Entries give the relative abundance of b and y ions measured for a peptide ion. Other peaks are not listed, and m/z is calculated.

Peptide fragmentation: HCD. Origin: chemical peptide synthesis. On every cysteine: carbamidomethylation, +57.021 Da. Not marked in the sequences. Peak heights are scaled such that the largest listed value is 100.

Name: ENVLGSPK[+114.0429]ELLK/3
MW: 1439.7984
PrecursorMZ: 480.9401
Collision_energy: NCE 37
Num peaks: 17
147.113 65 y1
244.093 32 b2
260.197 27 y2
343.161 9 b3
373.281 12 y3
421.261 100 y6++
464.777 10 y7++
470.248 5 b8++
493.287 2 y8++
502.324 23 y4
513.267 4 b5
599.364 3 y10++
744.461 17 y5
841.514 55 y6
928.546 10 y7
985.568 25 y8
1098.652 4 y9

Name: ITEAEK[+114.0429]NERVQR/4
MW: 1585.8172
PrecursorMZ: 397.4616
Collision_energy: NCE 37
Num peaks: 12
175.119 47 y1
215.139 8 b2
279.677 14 y4++
303.178 12 y2
344.198 11 y5++
401.220 38 y6++
402.246 17 y3
522.289 30 y7++
586.810 23 y8++
622.329 100 y9++
686.850 20 y10++
786.399 4 b6

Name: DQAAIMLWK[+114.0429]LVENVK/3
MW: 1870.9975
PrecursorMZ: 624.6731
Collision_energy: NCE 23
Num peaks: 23
147.113 3 y1
244.093 38 b2
315.130 12 b3
360.224 5 y3
386.167 8 b4
472.282 6 y7++
489.267 8 y4
499.251 3 b5
565.322 8 y8++
586.300 3 b9++
588.335 9 y5
621.864 6 y9++
630.292 2 b6
687.384 14 y10++
701.419 12 y6
743.376 5 b7
743.926 21 y11++
779.445 31 y12++
814.963 100 y13++
929.455 2 b8
943.557 4 y7
1129.636 4 y8
1242.720 2 y9

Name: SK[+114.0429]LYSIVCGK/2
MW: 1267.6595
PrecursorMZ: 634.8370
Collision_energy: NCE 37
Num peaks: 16
147.113 10 y1
204.134 24 y2
330.177 20 b2
347.182 2 b5++
364.165 100 y3
443.261 22 b3
463.233 55 y4
576.317 16 y5
591.321 1 y9++
606.325 4 b4
663.349 39 y6
693.357 2 b5
806.441 2 b6
826.413 47 y7
905.509 1 b7
939.497 43 y8

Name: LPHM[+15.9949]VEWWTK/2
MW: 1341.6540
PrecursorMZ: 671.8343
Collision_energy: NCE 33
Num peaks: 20
147.113 33 y1
211.144 10 b2
248.160 47 y2
348.203 13 b3
434.240 18 y3
495.238 4 b4
498.236 3 y7++
566.766 100 y8++
594.307 2 b5
615.292 48 y9++
620.319 18 y4
723.349 5 b6
749.362 10 y5
848.430 24 y6
909.429 7 b7
995.466 19 y7
1095.508 3 b8
1132.524 11 y8
1196.556 1 b9
1229.577 2 y9

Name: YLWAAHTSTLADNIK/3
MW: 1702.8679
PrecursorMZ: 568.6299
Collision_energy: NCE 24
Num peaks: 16
147.113 4 y1
277.155 19 b2
374.240 2 y3
463.234 2 b3
550.291 5 y10++
560.304 7 y5
585.809 6 y11++
621.328 14 y12++
673.388 3 y6
714.367 100 y13++
742.367 4 b6
770.910 12 y14++
774.436 1 y7
861.468 3 y8
962.515 4 y9
1099.574 1 y10

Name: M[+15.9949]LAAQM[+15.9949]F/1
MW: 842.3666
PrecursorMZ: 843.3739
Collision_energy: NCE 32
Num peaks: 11
166.086 9 y1
261.127 97 b2
313.122 78 y2
332.164 100 b3
403.201 34 b4
441.180 20 y3
512.217 11 y4
531.260 19 b5
583.254 8 y5
678.295 5 b6
696.339 2 y6